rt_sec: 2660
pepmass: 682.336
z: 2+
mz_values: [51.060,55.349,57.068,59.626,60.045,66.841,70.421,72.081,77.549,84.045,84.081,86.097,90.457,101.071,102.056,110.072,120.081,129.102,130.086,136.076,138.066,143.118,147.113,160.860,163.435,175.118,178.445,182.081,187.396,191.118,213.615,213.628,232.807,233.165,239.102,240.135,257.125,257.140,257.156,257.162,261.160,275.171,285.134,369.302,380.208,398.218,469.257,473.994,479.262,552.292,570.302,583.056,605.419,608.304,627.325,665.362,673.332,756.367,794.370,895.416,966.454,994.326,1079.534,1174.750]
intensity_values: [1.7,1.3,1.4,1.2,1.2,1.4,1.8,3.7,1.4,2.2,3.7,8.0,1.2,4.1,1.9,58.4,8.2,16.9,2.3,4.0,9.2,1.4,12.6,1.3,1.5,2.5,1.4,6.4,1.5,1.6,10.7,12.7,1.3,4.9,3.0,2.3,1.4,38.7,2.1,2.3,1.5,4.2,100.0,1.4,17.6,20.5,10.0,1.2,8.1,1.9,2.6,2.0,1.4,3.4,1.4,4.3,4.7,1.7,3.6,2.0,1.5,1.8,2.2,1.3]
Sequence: HFIATGEEGFQK, probability 99%
Formula: C62H90N16O19
Theoretical neutral mass: 1362.6568 Da
Matched intensity: 79%
Cleavages seen: 9 of 11
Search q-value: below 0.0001
Species: Cryptococcus neoformans
Observed mass: 1362.657 Da
Residues the ladder does not order: H1-F2, G9-F10
Assigned peaks: 285.134 is b2, 110.072 is imm(H), 257.140 is a2, 398.218 is b3, 380.208 is b3-H2O, 129.102 is y1-H2O, 147.113 is y1, 469.257 is b4, 120.081 is imm(F), 479.262 is y4, 86.097 is imm(L/I), 233.165 is FI-CO internal, 673.332 is prec-H2O++, 275.171 is y2, 101.071 is imm(Q), 84.081 is imm(K-NH3), 794.370 is y7, 608.304 is y5, 570.302 is b5, 257.162 is y2-H2O, 130.086 is y1-NH3, 84.045 is imm(E-H2O), 1079.534 is y10, 895.416 is y8, 552.292 is b5-H2O, 102.056 is imm(E), 756.367 is b7, 966.454 is y9, 261.160 is FI internal, 627.325 is b6

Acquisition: organism=Cryptococcus neoformans VNI. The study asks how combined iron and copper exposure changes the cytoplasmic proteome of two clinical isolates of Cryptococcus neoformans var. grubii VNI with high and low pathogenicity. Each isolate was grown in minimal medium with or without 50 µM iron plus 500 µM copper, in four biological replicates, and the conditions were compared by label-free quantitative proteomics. Recorded for this sample: strain: clinical isolate 2807 (VNI); material: cytoplasmic protein extract of yeast cells; medium: minimal medium. Digestion enzyme: trypsin. These spectra were measured on Q Exactive HF.